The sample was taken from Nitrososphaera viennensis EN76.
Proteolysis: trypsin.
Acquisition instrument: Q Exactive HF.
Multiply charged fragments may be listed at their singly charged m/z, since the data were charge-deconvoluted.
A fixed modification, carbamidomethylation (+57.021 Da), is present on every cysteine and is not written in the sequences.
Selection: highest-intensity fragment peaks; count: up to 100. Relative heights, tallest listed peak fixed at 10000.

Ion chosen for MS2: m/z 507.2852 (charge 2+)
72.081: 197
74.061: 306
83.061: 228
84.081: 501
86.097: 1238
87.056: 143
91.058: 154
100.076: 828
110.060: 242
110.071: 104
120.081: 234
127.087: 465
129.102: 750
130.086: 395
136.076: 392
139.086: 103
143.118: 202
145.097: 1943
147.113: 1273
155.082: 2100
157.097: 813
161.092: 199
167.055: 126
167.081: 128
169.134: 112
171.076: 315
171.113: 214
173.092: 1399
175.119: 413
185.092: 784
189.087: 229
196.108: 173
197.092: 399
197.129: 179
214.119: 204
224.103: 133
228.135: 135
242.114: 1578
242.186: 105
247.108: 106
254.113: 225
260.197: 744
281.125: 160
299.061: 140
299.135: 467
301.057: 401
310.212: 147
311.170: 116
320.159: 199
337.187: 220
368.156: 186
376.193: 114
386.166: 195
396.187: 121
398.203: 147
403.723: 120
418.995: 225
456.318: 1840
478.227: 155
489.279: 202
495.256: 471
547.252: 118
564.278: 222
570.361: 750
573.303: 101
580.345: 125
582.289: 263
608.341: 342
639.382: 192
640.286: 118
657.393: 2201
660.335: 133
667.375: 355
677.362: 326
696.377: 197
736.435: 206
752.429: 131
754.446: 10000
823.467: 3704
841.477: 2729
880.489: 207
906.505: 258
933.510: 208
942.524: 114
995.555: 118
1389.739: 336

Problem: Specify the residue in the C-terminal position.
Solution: Residue: lysine (K).

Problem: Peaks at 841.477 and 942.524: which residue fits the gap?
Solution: The residue matching the gap of 101.047 is threonine (T), residue mass 101.048.

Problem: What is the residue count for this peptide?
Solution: 10 residues.

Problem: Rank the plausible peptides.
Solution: ATSPSNPVLK
Conf.: near certain, 99%
Other contenders: none found

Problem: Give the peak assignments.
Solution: 72.081: imm. V, 74.061: imm. T, 84.081: imm. K-17, 86.097: imm. L/I, 87.056: imm. N, 129.102: y_1-18, 130.086: y_1-17, 145.097: a_2, 147.113: y_1, 155.082: b_2-18, 157.097: internal-SP-28, 161.092: internal-TS-28, 167.081: internal-SP-18, 169.134: internal-PV-28, 171.076: internal-TS-18, 173.092: b_2, 185.092: internal-SP, 189.087: internal-TS, 197.129: internal-PV, 242.114: b_3-18, 242.186: y_2-18, 260.197: y_2, 281.125: internal-PSN-18, 299.135: internal-PSN, 310.212: internal-PVL, 311.170: internal-NPV, 386.166: internal-SPSN, 396.187: internal-PSNP, 398.203: internal-SNPV, 456.318: y_4, 495.256: internal-PSNPV, 570.361: y_5, 608.341: internal-PSNPVL, 639.382: y_6-18, 657.393: y_6, 736.435: y_7-18, 754.446: y_7, 823.467: y_8-18, 841.477: y_8, 942.524: y_9

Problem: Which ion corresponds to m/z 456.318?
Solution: m/z 456.318 is y_4: the last 4 residues (PVLK), charge 1+.